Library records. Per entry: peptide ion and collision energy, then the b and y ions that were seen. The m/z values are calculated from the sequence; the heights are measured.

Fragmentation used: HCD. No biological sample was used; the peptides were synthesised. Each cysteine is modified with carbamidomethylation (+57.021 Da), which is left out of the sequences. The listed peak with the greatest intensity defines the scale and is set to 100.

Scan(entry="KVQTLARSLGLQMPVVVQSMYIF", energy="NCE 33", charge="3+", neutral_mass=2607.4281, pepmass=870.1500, peakList={1426.8198: (5.3, "b13"), 1295.7794: (3.3, "b12"), 1167.7208: (3.5, "b11"), 1165.6398: (3.2, "b21(2+)"), 1084.1082: (4.0, "b20(2+)"), 1018.5879: (12.8, "b19(2+)"), 997.6153: (4.2, "b9"), 975.0719: (9.6, "b18(2+)"), 911.0426: (37.7, "b17(2+)"), 861.5084: (100.0, "b16(2+)"), 811.9742: (88.8, "b15(2+)"), 762.4399: (14.0, "b14(2+)"), 713.9136: (48.1, "b13(2+)"), 648.3933: (23.3, "b12(2+)"), 584.3641: (3.8, "b11(2+)"), 570.3610: (3.7, "b5"), 527.8220: (1.5, "b10(2+)"), 442.2336: (1.5, "y3"), 356.2292: (1.8, "b3"), 279.1703: (22.5, "y2"), 228.1707: (1.5, "b2"), 166.0863: (9.5, "y1")})

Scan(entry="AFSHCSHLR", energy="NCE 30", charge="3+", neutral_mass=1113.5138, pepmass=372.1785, peakList={809.3835: (6.6, "y6"), 672.3246: (100.0, "y5"), 522.2456: (9.6, "y8(2+)"), 512.2939: (36.4, "y4"), 448.7114: (53.3, "y7(2+)"), 425.2619: (12.3, "y3"), 414.1663: (7.5, "b7(2+)"), 405.1954: (63.3, "y6(2+)"), 336.6660: (5.9, "y5(2+)"), 288.2030: (11.1, "y2"), 219.1128: (6.6, "b2"), 213.1346: (1.8, "y3(2+)"), 175.1190: (35.7, "y1")})

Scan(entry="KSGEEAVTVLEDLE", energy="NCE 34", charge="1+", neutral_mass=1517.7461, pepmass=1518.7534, peakList={1371.7002: (12.2, "b13"), 1258.6161: (33.7, "b12"), 1143.5892: (22.9, "b11"), 1014.5466: (40.7, "b10"), 901.4625: (75.8, "b9"), 818.4142: (1.8, "y7"), 802.3941: (52.3, "b8"), 717.3665: (1.5, "y6"), 701.3464: (100.0, "b7"), 618.2981: (3.2, "y5"), 602.2780: (40.2, "b6"), 531.2409: (20.9, "b5"), 402.1983: (7.5, "b4"), 216.1343: (1.9, "b2")})

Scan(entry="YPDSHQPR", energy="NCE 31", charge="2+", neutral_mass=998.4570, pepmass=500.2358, peakList={836.4009: (18.1, "y7"), 739.3482: (42.2, "y6"), 624.3212: (28.6, "y5"), 537.2892: (5.6, "y4"), 418.7041: (100.0, "y7(2+)"), 400.2303: (13.3, "y3"), 370.1777: (12.7, "y6(2+)"), 312.6642: (13.4, "y5(2+)"), 272.1717: (18.6, "y2")})

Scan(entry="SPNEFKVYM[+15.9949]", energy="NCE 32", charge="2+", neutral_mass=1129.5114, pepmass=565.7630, peakList={965.4727: (12.1, "b8"), 946.4339: (44.8, "y7"), 832.3909: (26.0, "y6"), 802.4094: (17.8, "b7"), 703.3484: (59.9, "y5"), 703.3409: (59.9, "b6"), 575.2460: (8.6, "b5"), 556.2800: (30.5, "y4"), 522.2469: (68.3, "y8(2+)"), 483.2400: (2.8, "b8(2+)"), 473.7206: (1.4, "y7(2+)"), 428.1850: (24.8, "y3"), 428.1776: (24.8, "b4"), 352.1778: (1.3, "y5(2+)"), 352.1741: (1.3, "b6(2+)"), 329.1166: (53.9, "y2"), 299.1350: (7.6, "b3"), 185.0921: (33.3, "b2"), 166.0532: (100.0, "y1")})

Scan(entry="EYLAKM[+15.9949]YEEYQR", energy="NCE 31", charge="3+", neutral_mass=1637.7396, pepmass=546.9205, peakList={1162.5198: (1.7, "y8"), 1034.4248: (26.3, "y7"), 887.3893: (45.8, "y6"), 755.3558: (4.3, "y11(2+)"), 724.3260: (38.7, "y5"), 673.8241: (32.1, "y10(2+)"), 617.2820: (68.8, "y9(2+)"), 595.2834: (100.0, "y4"), 581.7635: (41.6, "y8(2+)"), 517.7160: (1.5, "y7(2+)"), 466.2408: (50.1, "y3"), 303.1775: (15.5, "y2"), 293.1132: (16.2, "b2"), 233.6241: (4.6, "y3(2+)"), 175.1190: (16.9, "y1")})

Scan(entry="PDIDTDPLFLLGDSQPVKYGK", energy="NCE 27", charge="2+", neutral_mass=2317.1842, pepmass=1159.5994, peakList={1661.9261: (71.1, "y15"), 1451.7893: (18.0, "y13"), 1412.6943: (11.9, "b13"), 1304.7208: (28.4, "y12"), 1240.6460: (19.2, "b11"), 1191.6368: (30.5, "y11"), 1127.5619: (47.6, "b10"), 1078.5527: (43.1, "y10"), 1053.5596: (26.7, "y19(2+)"), 1014.4778: (23.7, "b9"), 939.5040: (23.7, "y17(2+)"), 906.5043: (23.9, "y8"), 867.4094: (17.7, "b8"), 831.4667: (19.9, "y15(2+)"), 691.4138: (33.5, "y6"), 657.2726: (100.0, "b6"), 542.2457: (10.1, "b5"), 495.2926: (22.7, "y4"), 441.1980: (20.5, "b4"), 367.1976: (19.6, "y3"), 213.0870: (11.4, "b2")})

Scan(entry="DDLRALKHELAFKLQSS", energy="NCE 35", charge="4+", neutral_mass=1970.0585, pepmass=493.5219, peakList={893.5091: (2.0, "y8"), 812.4625: (15.8, "b7"), 780.4250: (15.2, "y7"), 769.4279: (6.8, "b13(2+)"), 709.3879: (21.8, "y6"), 705.3804: (54.4, "b12(2+)"), 684.3675: (13.5, "b6"), 644.3564: (1.8, "y11(2+)"), 631.8462: (51.8, "b11(2+)"), 622.6793: (5.1, "b16(3+)"), 619.3511: (7.2, "y16(3+)"), 596.3276: (44.8, "b10(2+)"), 593.6686: (6.7, "b15(3+)"), 581.0089: (13.9, "y15(3+)"), 571.2834: (8.4, "b5"), 562.3195: (29.2, "y5"), 550.9824: (11.6, "b14(3+)"), 543.3141: (4.6, "y14(3+)"), 539.7856: (100.0, "b9(2+)"), 513.2877: (3.3, "b13(3+)"), 500.2463: (5.8, "b4"), 475.2643: (21.7, "b8(2+)"), 470.5894: (5.2, "b12(3+)"), 434.2245: (5.6, "y4"), 421.5666: (9.9, "b11(3+)"), 397.8875: (22.8, "b10(3+)"), 387.2084: (1.9, "y10(3+)"), 360.1928: (14.8, "b9(3+)"), 355.1976: (2.8, "y6(2+)"), 321.1405: (5.6, "y3"), 317.1786: (1.9, "b8(3+)"), 286.1454: (1.6, "b5(2+)"), 250.6268: (3.4, "b4(2+)"), 231.0612: (17.7, "b2"), 193.0819: (52.0, "y2"), 106.0499: (86.6, "y1")})

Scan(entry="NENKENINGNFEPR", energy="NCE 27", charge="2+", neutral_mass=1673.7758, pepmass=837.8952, peakList={1403.6187: (30.7, "b12"), 1317.6545: (17.1, "y11"), 1189.5596: (82.7, "y10"), 1060.5171: (80.4, "y9"), 956.4432: (10.2, "b8"), 946.4741: (37.0, "y8"), 842.4003: (26.0, "b7"), 833.3900: (90.1, "y7"), 780.8737: (18.1, "y13(2+)"), 729.3162: (18.9, "b6"), 719.3471: (36.3, "y6"), 716.3524: (93.3, "y12(2+)"), 659.3309: (22.2, "y11(2+)"), 615.2733: (32.2, "b5"), 548.2827: (9.9, "y4"), 486.2307: (15.2, "b4"), 401.2143: (16.1, "y3"), 358.1357: (15.7, "b3"), 272.1717: (100.0, "y2"), 244.0928: (24.5, "b2"), 175.1190: (3.0, "y1")})

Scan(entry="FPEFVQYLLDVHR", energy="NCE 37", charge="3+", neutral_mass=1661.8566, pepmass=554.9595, peakList={1142.6317: (4.6, "y9"), 1043.5632: (8.7, "y8"), 915.5047: (27.2, "y7"), 911.4298: (8.3, "b7"), 752.4413: (37.6, "y6"), 748.3665: (25.5, "b6"), 639.3573: (100.0, "y5"), 620.3079: (14.7, "b5"), 526.2732: (68.3, "y4"), 521.2394: (15.0, "b4"), 411.2463: (57.6, "y3"), 374.1711: (41.6, "b3"), 320.1823: (5.5, "y5(2+)"), 312.1779: (15.8, "y2"), 263.6403: (3.8, "y4(2+)"), 245.1284: (9.4, "b2"), 206.1268: (4.5, "y3(2+)"), 175.1190: (29.4, "y1")})

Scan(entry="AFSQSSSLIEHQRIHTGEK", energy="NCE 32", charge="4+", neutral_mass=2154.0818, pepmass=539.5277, peakList={861.4501: (100.0, "y15(2+)"), 861.4395: (100.0, "b15(2+)"), 817.9341: (29.6, "y14(2+)"), 774.4181: (28.4, "y13(2+)"), 730.9020: (20.6, "y12(2+)"), 674.3600: (35.5, "y11(2+)"), 646.3327: (7.9, "y17(3+)"), 617.8180: (23.5, "y10(2+)"), 571.2834: (6.2, "y5"), 553.2967: (22.7, "y9(2+)"), 434.2245: (6.6, "y4"), 219.1128: (39.9, "b2"), 147.1128: (33.0, "y1")})

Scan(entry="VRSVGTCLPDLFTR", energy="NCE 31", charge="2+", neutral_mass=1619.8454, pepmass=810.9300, peakList={1446.7410: (2.6, "b13"), 1365.6831: (16.4, "y12"), 1345.6932: (4.4, "b12"), 1278.6511: (6.9, "y11"), 1198.6249: (7.9, "b11"), 1179.5826: (14.5, "y10"), 1122.5612: (3.9, "y9"), 1085.5408: (67.7, "b10"), 1021.5135: (5.6, "y8"), 970.5139: (2.0, "b9"), 873.4611: (15.3, "b8"), 861.4828: (5.5, "y7"), 761.3958: (3.9, "y13(2+)"), 760.3770: (5.7, "b7"), 748.3988: (16.3, "y6"), 651.3461: (2.0, "y5"), 600.3464: (1.4, "b6"), 543.2740: (3.1, "b10(2+)"), 536.3191: (100.0, "y4"), 442.2773: (3.0, "b4"), 423.2350: (4.1, "y3"), 343.2088: (3.5, "b3"), 276.1666: (3.6, "y2"), 256.1768: (8.7, "b2"), 175.1190: (24.0, "y1")})

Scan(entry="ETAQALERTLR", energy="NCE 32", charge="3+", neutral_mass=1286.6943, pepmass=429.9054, peakList={858.5156: (0.4, "y7"), 787.4785: (0.1, "y6"), 674.3944: (0.3, "y5"), 579.8331: (9.5, "y10(2+)"), 545.3518: (0.7, "y4"), 529.3093: (56.7, "y9(2+)"), 493.7907: (41.0, "y8(2+)"), 429.7614: (100.0, "y7(2+)"), 394.2429: (22.5, "y6(2+)"), 389.2507: (3.6, "y3"), 337.7008: (8.6, "y5(2+)"), 288.2030: (1.5, "y2"), 273.1795: (9.3, "y4(2+)"), 231.0975: (1.7, "b2"), 175.1190: (13.2, "y1")})

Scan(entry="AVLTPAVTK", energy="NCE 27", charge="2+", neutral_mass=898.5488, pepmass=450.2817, peakList={828.5189: (1.3, "y8"), 729.4505: (100.0, "y7"), 616.3665: (39.2, "y6"), 515.3188: (59.6, "y5"), 482.2973: (4.6, "b5"), 418.2660: (2.0, "y4"), 414.7631: (0.4, "y8(2+)"), 385.2445: (3.1, "b4"), 365.2289: (1.7, "y7(2+)"), 347.2289: (4.2, "y3"), 308.6869: (0.5, "y6(2+)"), 284.1969: (7.5, "b3"), 258.1630: (8.8, "y5(2+)"), 248.1605: (5.8, "y2"), 171.1128: (47.1, "b2"), 147.1128: (1.3, "y1")})